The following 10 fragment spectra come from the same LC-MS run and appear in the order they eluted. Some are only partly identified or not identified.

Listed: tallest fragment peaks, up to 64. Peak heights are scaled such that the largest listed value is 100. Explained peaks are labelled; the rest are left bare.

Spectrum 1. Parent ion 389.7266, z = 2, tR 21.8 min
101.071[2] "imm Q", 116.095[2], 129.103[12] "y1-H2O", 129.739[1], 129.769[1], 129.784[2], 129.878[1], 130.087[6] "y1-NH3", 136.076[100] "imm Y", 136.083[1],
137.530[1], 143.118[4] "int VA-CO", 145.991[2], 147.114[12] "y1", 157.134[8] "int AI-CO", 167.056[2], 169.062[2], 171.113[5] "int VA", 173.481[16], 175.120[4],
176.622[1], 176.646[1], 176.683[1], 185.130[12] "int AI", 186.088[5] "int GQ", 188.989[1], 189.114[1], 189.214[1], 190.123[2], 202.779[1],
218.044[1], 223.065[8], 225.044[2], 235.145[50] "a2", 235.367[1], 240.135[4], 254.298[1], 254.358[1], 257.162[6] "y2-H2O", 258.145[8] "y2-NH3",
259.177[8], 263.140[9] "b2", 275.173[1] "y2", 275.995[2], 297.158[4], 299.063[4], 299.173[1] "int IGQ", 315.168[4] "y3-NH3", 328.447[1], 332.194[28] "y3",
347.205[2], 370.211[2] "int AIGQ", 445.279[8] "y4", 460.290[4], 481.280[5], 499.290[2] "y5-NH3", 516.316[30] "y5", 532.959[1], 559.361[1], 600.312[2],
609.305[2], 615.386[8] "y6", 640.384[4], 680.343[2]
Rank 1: YVAIGQK
P(correct): 99%
Observed mass: 777.439 Da

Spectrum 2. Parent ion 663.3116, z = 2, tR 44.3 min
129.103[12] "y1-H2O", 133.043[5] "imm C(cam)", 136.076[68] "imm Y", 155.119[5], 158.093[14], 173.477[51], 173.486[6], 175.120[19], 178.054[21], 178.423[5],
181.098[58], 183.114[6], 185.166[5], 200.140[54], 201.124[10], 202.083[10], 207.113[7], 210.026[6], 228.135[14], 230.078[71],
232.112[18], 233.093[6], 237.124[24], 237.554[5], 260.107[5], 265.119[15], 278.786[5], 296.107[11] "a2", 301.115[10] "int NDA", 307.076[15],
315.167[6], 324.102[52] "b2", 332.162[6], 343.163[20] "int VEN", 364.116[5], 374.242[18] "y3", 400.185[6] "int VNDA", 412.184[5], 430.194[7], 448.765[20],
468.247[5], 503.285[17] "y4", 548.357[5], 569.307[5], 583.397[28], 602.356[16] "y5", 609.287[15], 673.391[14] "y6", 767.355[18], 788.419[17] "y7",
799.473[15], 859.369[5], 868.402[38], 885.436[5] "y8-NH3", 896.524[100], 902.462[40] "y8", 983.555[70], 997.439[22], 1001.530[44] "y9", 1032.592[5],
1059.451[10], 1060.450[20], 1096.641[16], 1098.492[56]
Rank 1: YC(cam)VNDAVENLK isolated at M+1
P(correct): 90%
Observed mass: 1324.609 Da (M+1 peak)

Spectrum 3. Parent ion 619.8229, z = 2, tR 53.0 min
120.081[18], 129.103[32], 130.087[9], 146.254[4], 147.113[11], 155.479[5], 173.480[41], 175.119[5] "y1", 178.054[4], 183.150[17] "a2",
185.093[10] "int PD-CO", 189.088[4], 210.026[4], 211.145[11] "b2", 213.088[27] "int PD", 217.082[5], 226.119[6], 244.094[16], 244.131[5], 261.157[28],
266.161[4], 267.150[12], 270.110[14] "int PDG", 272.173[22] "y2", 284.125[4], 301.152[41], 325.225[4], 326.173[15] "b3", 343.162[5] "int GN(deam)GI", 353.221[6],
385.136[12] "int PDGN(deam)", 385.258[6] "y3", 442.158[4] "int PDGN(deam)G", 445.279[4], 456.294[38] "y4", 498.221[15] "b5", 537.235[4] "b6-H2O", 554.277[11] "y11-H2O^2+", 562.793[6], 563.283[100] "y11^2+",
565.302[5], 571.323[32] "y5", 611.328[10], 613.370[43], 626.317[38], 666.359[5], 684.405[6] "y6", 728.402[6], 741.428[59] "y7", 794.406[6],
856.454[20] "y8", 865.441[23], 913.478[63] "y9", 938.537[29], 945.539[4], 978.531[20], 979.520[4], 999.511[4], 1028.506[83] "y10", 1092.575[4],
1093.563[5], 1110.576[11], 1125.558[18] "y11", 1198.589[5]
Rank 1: LPDGN(deam)GIDALPR
P(correct): 99%
Observed mass: 1237.631 Da

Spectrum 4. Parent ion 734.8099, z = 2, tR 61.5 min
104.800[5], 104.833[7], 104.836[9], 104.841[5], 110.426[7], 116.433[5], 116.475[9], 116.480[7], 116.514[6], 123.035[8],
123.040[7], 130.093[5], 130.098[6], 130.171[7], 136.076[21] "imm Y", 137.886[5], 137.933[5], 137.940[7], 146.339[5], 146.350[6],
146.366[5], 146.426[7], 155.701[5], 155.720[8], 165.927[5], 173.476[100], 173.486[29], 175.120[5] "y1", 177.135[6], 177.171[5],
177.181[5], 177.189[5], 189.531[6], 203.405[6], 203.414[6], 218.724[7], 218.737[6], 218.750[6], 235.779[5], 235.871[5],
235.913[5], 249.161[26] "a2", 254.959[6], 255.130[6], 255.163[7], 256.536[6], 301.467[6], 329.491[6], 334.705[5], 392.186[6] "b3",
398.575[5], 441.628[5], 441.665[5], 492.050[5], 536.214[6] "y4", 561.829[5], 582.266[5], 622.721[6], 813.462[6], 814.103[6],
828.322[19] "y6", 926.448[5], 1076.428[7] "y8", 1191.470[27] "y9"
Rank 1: YIDTFYEDMDR isolated at M+1
P(correct): 99%
Observed mass: 1467.605 Da (M+1 peak)

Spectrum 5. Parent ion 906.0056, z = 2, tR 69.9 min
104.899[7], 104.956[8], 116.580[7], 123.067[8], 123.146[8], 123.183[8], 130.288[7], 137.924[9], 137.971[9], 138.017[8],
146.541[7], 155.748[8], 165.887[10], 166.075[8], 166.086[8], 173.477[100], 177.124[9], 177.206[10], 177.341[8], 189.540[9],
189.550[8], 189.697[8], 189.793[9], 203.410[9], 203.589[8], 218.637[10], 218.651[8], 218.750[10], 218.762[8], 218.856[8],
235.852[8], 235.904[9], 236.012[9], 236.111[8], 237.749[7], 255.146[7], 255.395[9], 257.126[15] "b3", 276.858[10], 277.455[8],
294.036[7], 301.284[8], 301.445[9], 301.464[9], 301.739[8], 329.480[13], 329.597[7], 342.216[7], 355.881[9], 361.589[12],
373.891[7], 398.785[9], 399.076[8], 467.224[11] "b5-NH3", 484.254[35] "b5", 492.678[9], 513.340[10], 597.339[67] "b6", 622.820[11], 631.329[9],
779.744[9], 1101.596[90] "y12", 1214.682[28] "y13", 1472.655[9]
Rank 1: (cam)-AAGLNIIPTSTGAAQAVAK
P(correct): 40%
Not ruled out: anything else (prob. 60%)
Observed mass: 1809.997 Da

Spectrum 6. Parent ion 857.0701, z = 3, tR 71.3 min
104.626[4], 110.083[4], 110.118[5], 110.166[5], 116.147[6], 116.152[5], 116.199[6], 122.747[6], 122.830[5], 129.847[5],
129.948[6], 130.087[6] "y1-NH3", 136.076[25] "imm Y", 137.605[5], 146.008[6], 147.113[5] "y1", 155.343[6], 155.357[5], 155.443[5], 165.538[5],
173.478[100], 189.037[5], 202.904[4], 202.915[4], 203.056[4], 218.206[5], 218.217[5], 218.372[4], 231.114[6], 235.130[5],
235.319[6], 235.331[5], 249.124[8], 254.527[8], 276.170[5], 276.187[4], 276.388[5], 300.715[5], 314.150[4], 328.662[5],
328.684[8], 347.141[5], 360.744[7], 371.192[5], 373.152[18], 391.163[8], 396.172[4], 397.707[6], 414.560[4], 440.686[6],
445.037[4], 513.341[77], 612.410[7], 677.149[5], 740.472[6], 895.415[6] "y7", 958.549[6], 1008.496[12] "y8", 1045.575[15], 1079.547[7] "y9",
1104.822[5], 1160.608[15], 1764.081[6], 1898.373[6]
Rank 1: IDGVVC(cam)DDPVAANYALQQEEYAK isolated at M+1
P(correct): 60%
Not ruled out: anything else (prob. 40%)
Observed mass: 2568.188 Da (M+1 peak)

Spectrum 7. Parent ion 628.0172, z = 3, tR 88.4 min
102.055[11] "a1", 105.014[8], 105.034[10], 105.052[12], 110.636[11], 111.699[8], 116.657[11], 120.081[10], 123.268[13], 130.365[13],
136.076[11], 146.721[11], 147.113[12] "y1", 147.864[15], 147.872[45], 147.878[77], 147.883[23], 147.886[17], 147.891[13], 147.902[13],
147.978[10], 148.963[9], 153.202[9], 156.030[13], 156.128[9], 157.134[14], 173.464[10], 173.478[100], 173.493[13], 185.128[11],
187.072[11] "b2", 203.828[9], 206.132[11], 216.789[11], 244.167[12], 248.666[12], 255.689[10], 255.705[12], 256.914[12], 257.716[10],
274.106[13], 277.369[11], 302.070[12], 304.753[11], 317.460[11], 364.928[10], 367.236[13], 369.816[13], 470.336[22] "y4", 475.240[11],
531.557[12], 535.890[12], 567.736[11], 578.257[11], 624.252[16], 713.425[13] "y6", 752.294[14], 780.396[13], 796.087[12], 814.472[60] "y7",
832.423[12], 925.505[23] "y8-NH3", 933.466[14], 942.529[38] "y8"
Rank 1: EGIIALENVQTENPLIK isolated at M+1
P(correct): 90%
Observed mass: 1881.030 Da (M+1 peak)

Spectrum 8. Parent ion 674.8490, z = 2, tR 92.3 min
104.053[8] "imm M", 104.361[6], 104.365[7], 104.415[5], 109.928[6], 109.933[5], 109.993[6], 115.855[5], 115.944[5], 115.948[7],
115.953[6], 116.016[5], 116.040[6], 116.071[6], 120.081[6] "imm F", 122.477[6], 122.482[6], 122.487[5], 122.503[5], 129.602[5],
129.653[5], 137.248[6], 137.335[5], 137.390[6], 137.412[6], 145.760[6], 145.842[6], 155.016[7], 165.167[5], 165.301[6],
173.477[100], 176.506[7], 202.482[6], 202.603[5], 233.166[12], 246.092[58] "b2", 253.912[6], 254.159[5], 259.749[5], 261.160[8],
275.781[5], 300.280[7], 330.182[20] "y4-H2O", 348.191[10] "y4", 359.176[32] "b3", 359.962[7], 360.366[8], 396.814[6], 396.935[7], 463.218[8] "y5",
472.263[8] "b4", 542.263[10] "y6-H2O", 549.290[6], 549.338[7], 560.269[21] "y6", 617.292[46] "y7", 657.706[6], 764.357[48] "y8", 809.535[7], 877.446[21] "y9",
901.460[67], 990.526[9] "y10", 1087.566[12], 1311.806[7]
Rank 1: MNILIFGPN(deam)GSGK
P(correct): 99%
Observed mass: 1347.683 Da

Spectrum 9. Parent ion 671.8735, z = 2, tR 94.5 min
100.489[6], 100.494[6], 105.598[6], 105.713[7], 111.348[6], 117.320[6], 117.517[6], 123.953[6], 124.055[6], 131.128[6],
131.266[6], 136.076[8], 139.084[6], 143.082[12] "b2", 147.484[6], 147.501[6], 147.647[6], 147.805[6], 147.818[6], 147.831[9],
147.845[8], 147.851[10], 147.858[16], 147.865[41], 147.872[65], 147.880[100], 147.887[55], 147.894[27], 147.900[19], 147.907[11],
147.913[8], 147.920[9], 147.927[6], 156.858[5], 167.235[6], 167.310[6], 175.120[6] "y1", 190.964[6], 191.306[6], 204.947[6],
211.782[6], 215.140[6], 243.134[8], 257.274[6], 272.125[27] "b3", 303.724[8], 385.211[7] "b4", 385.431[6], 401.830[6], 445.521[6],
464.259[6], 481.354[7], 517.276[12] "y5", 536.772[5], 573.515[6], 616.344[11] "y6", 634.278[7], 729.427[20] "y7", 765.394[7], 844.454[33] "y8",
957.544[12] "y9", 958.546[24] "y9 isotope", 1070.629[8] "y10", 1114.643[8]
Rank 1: AAELLDIVGLGDR isolated at M+1
P(correct): 99%
Observed mass: 1341.732 Da (M+1 peak)

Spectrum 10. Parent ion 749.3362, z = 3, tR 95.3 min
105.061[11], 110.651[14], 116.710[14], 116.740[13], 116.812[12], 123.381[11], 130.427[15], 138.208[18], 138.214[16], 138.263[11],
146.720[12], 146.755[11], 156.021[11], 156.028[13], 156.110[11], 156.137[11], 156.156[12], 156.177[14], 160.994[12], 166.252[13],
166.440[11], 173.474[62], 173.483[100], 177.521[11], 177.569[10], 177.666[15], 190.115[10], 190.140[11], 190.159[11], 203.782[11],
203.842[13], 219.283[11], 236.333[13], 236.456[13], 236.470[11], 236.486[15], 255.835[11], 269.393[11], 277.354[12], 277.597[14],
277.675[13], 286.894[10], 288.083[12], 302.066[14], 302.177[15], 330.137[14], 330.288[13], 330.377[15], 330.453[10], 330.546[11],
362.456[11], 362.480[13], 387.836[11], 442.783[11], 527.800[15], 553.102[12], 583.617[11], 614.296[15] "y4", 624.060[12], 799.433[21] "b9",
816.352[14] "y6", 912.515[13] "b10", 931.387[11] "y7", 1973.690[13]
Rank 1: KGAGAVSLDLDGDDDSDFERY isolated at M+1
P(correct): 90%
Observed mass: 2244.987 Da (M+1 peak)

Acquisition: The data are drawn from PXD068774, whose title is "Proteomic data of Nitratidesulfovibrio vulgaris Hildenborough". Material from Nitratidesulfovibrio vulgaris str. Hildenborough was analysed. The sample: strain: Hildenborough DSM 644; material: whole cell pellet; treatment: no sulfamethoxazole; dose: 0 µM; medium: hydrogen, acetate, sulfate; time: day 31, late stationary phase; extract: tryptic digest of crude extract. Cleaved with trypsin. Fragmentation was carried out by HCD, with Orbitrap Fusion as the instrument.